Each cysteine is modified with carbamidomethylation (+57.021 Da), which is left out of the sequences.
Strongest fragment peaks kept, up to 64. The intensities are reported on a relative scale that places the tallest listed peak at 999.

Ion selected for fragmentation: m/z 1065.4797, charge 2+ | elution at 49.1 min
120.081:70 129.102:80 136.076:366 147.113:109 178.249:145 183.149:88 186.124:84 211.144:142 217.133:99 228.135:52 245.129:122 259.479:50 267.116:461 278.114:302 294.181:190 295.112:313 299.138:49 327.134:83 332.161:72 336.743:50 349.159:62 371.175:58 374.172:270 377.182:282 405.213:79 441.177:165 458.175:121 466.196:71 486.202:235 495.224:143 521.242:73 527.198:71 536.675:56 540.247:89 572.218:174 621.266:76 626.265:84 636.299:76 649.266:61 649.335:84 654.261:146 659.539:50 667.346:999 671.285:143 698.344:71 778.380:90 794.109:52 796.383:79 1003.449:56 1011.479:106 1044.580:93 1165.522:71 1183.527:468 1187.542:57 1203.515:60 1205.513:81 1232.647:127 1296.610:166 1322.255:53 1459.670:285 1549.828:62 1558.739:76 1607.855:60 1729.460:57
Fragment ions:
mz,ion
147.113,y1
294.181,y2
667.346,y5
796.383,y6
1011.479,y8
1183.527,y10
1296.610,y11
1459.670,y12
1558.739,y13
295.112,b2
458.175,b3
572.218,b4
671.285,b5
129.102,y1-H2O
405.213,y3-H2O
649.335,y5-H2O
778.380,y6-H2O
1165.522,y10-H2O
654.261,b5-NH3
267.116,a2
217.133,internal PF-CO
245.129,internal PF
278.114,internal YN
299.138,internal YY-CO
327.134,internal YY
374.172,internal EPF
377.182,internal YNV
441.177,internal YYN
521.242,internal PFEF
540.247,internal YYNV
120.081,F immonium
136.076,Y immonium
Best match: MYYNVYIGDNTEPFEFK
Assignment confidence: very strong
PTMs: none; Elemental formula: C100H136N20O30S; Monoisotopic mass: 2128.9452 Da; Precursor error: -0.2 ppm; Bond coverage: 11 of 16

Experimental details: organism=Prevotella intermedia ATCC 25611 = DSM 20706. Sample details: strain: ATCC 25611. Protease: trypsin. The instrument in this experiment was Orbitrap Fusion Lumos.